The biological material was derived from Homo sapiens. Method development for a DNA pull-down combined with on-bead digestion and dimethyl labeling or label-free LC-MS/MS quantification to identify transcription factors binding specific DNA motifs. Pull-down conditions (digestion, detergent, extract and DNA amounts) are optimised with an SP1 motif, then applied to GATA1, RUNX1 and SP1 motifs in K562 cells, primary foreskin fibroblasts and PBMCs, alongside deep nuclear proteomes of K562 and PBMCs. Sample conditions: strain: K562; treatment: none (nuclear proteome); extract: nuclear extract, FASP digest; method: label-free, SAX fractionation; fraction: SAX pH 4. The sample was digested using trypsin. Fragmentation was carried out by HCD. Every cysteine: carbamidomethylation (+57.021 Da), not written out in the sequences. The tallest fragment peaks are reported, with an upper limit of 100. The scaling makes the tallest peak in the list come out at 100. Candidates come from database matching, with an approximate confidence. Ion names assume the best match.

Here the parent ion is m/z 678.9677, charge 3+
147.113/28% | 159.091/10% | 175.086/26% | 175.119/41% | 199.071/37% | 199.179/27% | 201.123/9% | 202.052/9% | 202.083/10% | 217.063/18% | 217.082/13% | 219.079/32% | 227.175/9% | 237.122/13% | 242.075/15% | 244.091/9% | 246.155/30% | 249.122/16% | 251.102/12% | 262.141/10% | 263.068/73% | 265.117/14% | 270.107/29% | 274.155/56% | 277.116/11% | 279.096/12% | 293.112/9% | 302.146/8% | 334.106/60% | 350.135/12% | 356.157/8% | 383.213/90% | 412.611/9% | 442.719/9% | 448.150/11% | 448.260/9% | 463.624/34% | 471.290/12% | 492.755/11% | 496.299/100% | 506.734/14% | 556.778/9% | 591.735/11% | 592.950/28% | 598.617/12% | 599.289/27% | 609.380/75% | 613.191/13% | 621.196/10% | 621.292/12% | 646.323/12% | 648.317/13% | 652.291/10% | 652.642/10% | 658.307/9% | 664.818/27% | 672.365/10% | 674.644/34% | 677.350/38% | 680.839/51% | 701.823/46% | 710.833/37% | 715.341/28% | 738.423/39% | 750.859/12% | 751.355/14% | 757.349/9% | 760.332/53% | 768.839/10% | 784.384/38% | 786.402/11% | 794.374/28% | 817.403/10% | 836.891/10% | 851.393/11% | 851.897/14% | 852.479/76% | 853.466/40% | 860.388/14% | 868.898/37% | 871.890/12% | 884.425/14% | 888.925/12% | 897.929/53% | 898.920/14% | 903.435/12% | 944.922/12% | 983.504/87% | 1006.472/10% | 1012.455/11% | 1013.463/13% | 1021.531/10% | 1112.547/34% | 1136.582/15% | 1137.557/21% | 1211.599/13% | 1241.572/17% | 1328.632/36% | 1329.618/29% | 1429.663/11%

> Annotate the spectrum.
175.119: y1
199.071: b2-CH4SO
246.155: y2
263.068: b2
270.107: b3-CH4SO
334.106: b3
383.213: y3
448.150: b4
496.299: y4
556.778: y9++
609.380: y5
621.292: y10++
664.818: y11++
715.341: y12++
738.423: y6
750.859: y13++
751.355: y13++ M+1
794.374: y14++
851.393: y15++
851.897: y15++ M+1
852.479: y7
983.504: y8
1112.547: y9
1241.572: y10
1328.632: y11
1429.663: y12

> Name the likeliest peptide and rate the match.
1) M[+15.9949]DANSATSEEMNEIIHAR 99%

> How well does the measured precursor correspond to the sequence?
Expected m/z 678.9667; deviation +1.5 ppm.